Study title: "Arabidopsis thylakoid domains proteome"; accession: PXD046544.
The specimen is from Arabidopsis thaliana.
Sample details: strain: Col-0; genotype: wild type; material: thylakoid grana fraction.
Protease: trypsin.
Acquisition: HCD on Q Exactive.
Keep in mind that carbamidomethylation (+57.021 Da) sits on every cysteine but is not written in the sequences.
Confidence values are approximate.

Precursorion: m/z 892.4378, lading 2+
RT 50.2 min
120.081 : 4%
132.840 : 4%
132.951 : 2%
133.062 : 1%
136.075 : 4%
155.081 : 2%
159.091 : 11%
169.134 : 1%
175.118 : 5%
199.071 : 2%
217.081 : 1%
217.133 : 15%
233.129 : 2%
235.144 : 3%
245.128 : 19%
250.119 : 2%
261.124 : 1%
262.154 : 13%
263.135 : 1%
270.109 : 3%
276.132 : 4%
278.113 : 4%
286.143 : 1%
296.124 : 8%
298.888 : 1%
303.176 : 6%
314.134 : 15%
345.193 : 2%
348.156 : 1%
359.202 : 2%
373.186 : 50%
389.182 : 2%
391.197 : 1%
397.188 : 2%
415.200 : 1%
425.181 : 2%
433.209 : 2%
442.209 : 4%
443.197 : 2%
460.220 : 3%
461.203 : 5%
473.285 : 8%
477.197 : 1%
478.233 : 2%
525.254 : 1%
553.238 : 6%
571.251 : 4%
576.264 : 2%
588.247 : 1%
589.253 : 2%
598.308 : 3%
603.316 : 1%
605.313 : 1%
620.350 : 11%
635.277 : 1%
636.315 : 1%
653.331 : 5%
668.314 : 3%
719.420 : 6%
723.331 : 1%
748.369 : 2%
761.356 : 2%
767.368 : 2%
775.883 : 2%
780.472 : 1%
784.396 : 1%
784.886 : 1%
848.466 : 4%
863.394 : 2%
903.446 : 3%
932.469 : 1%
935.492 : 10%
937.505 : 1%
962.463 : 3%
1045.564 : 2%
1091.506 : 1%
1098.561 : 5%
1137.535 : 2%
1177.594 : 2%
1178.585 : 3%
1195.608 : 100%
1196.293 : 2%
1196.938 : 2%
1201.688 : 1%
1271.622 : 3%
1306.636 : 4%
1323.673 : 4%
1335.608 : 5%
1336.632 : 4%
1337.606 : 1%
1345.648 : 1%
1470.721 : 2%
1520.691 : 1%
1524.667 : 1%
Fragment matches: y1 +R = 175.118; y2 +Q = 303.176; y4 +GI = 473.285; y5 +F = 620.350; y6 +V = 719.420; y7 +E = 848.466; y8 +S = 935.492; y9 +Y = 1098.561; y10 +P = 1195.608; y10++ = 598.308; y11 +Q = 1323.673; y12 +F = 1470.721; y13++ +P = 784.396; b2 +[+27.9949]-ST = 217.081; b3 +P = 314.134; b4 +F = 461.203; b5 +Q = 589.253; y5-NH3 = 603.316; y10-H2O = 1177.594; y10-NH3 = 1178.585; y11-NH3 = 1306.636; y11-H2O++ = 653.331; y13-NH3++ = 775.883; b2-H2O = 199.071; b3-H2O = 296.124; b4-H2O = 443.197; b5-H2O = 571.251; a3 = 286.143; a4 = 433.209; PF-CO internal = 217.133; PY-CO internal = 233.129; PF internal = 245.128; PY internal = 261.124; FQ internal = 276.132; PYS internal = 348.156; PFQ internal = 373.186; QPY internal = 389.182; PYSE internal = 477.197; PYSEV internal = 576.264; PYSEVF internal = 723.331; immonium F = 120.081; immonium Y = 136.075
Ranking:
  [+27.9949]-STPFQPYSEVFGIQR, probability 30%
  [+27.9949]-STPFQPYSEVFGLQR, probability 30%
  S[+27.9949]TPFQPYSEVFGIQR, probability 25%
  ST[+27.9949]PFQPYSEVFGIQR, probability 10%
Observed mass: 1782.861 Da